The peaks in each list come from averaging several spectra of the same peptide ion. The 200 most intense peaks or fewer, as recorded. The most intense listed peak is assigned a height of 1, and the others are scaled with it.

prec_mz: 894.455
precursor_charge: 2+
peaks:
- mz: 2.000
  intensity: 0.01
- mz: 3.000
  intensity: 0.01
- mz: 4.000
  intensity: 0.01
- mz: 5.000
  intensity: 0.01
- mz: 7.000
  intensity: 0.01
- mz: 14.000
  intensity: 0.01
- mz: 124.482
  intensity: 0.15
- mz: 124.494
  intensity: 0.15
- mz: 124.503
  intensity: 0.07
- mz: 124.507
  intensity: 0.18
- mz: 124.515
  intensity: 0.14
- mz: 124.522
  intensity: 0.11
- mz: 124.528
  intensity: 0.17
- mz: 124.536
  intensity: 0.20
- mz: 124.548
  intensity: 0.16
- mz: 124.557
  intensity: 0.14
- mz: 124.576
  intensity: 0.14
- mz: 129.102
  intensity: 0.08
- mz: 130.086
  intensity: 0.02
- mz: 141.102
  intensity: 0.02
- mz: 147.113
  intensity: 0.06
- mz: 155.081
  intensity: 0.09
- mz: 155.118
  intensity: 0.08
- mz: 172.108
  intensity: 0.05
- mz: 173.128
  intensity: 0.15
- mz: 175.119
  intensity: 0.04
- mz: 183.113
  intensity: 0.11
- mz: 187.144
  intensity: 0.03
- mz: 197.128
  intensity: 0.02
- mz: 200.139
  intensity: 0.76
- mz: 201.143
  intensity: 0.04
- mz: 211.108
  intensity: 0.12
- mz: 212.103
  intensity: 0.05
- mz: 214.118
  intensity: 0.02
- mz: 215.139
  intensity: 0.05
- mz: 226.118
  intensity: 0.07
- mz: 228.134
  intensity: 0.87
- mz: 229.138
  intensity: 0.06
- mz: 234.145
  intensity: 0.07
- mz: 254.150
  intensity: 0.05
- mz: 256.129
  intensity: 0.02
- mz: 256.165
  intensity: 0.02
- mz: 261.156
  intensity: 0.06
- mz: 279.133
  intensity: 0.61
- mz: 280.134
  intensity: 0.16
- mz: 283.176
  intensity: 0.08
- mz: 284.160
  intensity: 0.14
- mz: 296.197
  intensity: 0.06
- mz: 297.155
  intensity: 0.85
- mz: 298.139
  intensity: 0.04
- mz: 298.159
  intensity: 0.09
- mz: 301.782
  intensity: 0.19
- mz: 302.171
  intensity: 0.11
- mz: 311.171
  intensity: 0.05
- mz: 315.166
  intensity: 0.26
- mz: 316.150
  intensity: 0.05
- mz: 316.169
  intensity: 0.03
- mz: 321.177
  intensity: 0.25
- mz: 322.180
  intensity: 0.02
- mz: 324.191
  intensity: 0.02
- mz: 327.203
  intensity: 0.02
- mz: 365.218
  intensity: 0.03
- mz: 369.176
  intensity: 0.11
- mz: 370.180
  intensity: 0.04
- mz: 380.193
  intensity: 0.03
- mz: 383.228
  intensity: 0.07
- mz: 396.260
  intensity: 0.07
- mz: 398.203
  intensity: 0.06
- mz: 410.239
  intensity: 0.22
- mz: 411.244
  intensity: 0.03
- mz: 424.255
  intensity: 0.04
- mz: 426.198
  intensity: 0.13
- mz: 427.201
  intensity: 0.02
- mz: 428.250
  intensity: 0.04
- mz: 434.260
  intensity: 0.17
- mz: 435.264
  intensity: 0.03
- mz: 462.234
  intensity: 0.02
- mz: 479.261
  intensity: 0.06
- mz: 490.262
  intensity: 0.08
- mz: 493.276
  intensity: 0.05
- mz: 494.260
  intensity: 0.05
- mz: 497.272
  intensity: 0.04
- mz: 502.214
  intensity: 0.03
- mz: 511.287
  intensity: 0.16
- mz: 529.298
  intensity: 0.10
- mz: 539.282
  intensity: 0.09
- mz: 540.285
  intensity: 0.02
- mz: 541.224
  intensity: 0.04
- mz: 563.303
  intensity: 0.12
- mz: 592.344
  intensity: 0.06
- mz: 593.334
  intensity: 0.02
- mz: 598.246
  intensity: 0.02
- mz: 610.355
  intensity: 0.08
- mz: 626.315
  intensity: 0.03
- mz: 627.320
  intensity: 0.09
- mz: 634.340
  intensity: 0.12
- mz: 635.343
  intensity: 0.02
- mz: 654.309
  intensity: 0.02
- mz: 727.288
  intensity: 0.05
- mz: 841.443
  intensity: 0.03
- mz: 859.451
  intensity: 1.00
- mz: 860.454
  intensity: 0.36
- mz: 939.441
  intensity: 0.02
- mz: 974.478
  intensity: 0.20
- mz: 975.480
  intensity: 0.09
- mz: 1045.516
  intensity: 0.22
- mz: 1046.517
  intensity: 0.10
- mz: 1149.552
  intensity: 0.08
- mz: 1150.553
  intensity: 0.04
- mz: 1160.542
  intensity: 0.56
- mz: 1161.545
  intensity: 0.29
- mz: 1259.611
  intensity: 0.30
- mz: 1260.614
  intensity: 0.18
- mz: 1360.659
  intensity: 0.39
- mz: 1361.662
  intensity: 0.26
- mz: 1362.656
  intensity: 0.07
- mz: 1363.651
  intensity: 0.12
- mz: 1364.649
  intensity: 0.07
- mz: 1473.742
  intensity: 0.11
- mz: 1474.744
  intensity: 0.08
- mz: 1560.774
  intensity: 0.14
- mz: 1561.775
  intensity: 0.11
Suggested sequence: NLSLTVDADPQAEISSK (99%)
Modifications: none
Chemical formula: C75H126N20O30
Calculated monoisotopic mass: 1786.8949 Da
Cleavages seen: 14 of 16
Protein match: Probable zinc protease PqqL (pqqL, P31828)
Residues: 498-514
Order not shown by the fragments: N1-L2, P10-Q11
Matched peaks: y1-H2O (129.102), y1-NH3 (130.086), y1 (147.113), int(LT-CO) (187.144), int(LT-H2O) (197.128), a2 (200.139), a2 iso1 (201.143), b2-NH3 (211.108), int(LT) (215.139), int(PQ) (226.118), b2 (228.134), b2 iso1 (229.138), y2 (234.145), int(SLT-H2O) (284.160), b3-H2O (297.155), b3-NH3 (298.139), b3-H2O iso1 (298.159), int(SLT) (302.171), b3 (315.166), int(TVD) (316.150), b3 iso1 (316.169), y3 (321.177), y3 iso1 (322.180), b4-H2O (410.239), b4-H2O iso1 (411.244), int(PQAE) (426.198), int(PQAE) iso1 (427.201), b4 (428.250), y4 (434.260), y4 iso1 (435.264), b5-H2O (511.287), b5 (529.298), int(PQAEI) (539.282), int(PQAEI) iso1 (540.285), y5 (563.303), b6-H2O (610.355), int(PQAEIS) (626.315), y6 (634.340), y6 iso1 (635.343), y8-H2O (841.443), y8 (859.451), y8 iso1 (860.454), y9 (974.478), y9 iso1 (975.480), y10 (1045.516), y10 iso1 (1046.517), y11 (1160.542), y11 iso1 (1161.545), y12 (1259.611), y12 iso1 (1260.614), y13 (1360.659), y13 iso1 (1361.662), y13 iso2 (1362.656), y13 iso3 (1363.651), y14 (1473.742), y14 iso1 (1474.744), y15 (1560.774), y15 iso1 (1561.775)

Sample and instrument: Organism(s): Escherichia coli. Fragmentation: HCD.